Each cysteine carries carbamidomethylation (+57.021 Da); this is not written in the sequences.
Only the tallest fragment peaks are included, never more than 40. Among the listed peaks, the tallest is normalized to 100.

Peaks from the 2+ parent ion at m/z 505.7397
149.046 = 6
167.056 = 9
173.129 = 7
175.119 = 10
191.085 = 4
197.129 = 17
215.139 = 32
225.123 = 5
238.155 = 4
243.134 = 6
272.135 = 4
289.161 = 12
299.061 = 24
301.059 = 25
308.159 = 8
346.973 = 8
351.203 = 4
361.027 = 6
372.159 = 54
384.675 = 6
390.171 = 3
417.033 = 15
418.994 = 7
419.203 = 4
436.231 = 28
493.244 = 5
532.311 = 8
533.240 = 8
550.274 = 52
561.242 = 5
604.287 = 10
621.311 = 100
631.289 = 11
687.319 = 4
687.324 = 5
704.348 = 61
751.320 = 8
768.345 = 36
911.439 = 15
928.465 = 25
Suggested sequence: ELM(+15.99)ANFNR (prob. 0.99)
PTMs: oxidation on M3
Formula: C42H67N13O14S
Theoretical neutral mass: 1009.4651 Da
Precursor mass error: -0.3 ppm
Share of listed intensity explained: 65%
Bond coverage: 6 of 7
Protein: MICOS complex subunit MIC60 (LOC113494706, A0A7E5VKW5)
Residues: 473-480
Neutral mass: 1009.465 Da
Order taken from the database: E1-L2
Fragment ions:
175.119	y1
215.139	a2
225.123	b2-H2O
243.134	b2
272.135	y2-NH3
289.161	y2
372.159	b3-H2O
384.675	y6^2+
390.171	b3
419.203	y3-NH3
436.231	y3
550.274	y4
604.287	y5-NH3
621.311	y5
704.348	y6-CH4SO
751.320	y6-NH3
768.345	y6

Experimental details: The study covers Spodoptera frugiperda and Trichoplusia ni. Sample details: strain: High Five; material: cells; extract: tryptic peptides, high pH reversed-phase prefractionated; method: MaxQuant Andromeda peak list, HCD FTMS. Peptides were produced with trypsin as the protease. Note that fragments of known charge are reported as if singly charged.